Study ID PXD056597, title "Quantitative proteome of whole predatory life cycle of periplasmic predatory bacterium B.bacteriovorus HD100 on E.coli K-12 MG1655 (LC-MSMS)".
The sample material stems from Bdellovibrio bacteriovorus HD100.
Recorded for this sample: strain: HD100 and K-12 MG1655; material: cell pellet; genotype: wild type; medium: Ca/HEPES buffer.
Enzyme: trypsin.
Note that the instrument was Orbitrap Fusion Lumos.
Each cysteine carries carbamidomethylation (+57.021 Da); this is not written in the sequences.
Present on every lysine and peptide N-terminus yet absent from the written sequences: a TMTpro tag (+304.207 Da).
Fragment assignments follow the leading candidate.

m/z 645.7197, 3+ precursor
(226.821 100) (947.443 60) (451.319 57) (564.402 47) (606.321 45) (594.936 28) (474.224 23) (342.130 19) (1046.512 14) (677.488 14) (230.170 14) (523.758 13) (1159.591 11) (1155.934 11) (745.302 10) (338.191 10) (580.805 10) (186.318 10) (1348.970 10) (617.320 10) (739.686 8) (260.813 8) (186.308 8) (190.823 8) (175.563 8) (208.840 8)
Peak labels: {"451.319": "y1 +K", "564.402": "y2 +I", "677.488": "y3 +L", "606.321": "b2 +DW", "947.443": "b5 +PED", "1046.512": "b6 +V", "1159.591": "b7 +L", "342.130": "int PED"}
Likeliest peptide: DWPEDVLVLIK
Confidence in the match: firm
Molecular formula: C79[13C]14H149N15[15N]4O24; Theoretical neutral mass: 1934.1374 Da; Precursor error: -0.1 ppm; Explained intensity: 48%; Backbone bonds with an ion: 7 of 10; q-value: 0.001; Organism: Bdellovibrio bacteriovorus; Measured neutral mass: 1934.137 Da; Stretches of unproven order: D1-W2, P3-D5